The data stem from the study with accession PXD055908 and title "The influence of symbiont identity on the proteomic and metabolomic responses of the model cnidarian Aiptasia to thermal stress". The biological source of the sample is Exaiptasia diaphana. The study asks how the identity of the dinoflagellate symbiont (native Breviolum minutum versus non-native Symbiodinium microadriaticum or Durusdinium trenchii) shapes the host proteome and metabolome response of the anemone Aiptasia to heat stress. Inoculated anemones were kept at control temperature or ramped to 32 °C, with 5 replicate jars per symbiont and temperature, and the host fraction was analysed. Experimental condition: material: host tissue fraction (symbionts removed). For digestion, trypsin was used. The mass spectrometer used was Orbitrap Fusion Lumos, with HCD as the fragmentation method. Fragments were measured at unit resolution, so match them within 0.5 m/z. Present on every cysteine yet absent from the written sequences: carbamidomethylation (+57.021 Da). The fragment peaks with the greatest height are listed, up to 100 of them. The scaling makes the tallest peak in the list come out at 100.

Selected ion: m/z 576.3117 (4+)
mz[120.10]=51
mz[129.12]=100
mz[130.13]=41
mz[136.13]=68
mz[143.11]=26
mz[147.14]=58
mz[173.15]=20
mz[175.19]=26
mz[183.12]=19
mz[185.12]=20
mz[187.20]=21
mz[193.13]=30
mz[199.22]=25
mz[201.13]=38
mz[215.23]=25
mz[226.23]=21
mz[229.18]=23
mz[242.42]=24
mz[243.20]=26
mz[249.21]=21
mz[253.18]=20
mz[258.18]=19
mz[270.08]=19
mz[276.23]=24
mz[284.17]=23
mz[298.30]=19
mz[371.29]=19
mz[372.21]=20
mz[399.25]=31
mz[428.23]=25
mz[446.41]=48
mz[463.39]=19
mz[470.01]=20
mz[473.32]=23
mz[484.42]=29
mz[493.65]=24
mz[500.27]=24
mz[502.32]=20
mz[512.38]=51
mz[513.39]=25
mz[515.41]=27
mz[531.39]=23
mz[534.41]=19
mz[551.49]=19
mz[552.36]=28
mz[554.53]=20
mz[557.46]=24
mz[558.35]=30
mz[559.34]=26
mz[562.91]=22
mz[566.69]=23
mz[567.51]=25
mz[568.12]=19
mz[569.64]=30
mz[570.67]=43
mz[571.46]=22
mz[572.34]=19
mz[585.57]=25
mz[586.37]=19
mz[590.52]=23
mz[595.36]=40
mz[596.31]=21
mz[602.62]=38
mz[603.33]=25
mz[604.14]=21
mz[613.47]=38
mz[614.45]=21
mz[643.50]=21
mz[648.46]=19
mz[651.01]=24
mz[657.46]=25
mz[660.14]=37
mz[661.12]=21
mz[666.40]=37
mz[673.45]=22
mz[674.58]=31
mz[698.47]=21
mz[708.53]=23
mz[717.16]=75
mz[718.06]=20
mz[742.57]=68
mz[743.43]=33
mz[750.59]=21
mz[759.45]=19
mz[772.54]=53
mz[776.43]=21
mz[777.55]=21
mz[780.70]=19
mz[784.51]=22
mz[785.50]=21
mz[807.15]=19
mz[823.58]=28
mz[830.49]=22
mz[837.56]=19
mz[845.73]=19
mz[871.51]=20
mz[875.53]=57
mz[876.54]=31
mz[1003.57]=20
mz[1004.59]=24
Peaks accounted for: {"y1 +K": 147.14, "y2 +E": 276.23, "y4 +GL": 446.41, "y6 +VQ": 673.45, "y8 +TT": 875.53, "y9 +K": 1003.57, "y11(2+) +SL": 602.62, "y12(2+) +D": 660.14, "y13(2+) +N": 717.16, "y15(2+) +EQ": 845.73, "b3 +IRE": 399.25, "b4 +L": 512.38, "b5 +T": 613.47, "b6 +E": 742.57, "y1-18": 129.12, "y2-18": 258.18, "b2-17": 253.18, "a3 or y3-18": 371.29, "b6 M+1": 743.43, "y8 M+1": 876.54}
Potential peptides:
1. IRELTEQNDSLKTTVQGLEK - confident
Chemical formula: C97H168N28O36 | Theoretical neutral mass: 2301.2176 Da | Matched intensity: 29% | Neutral mass: 2301.218 Da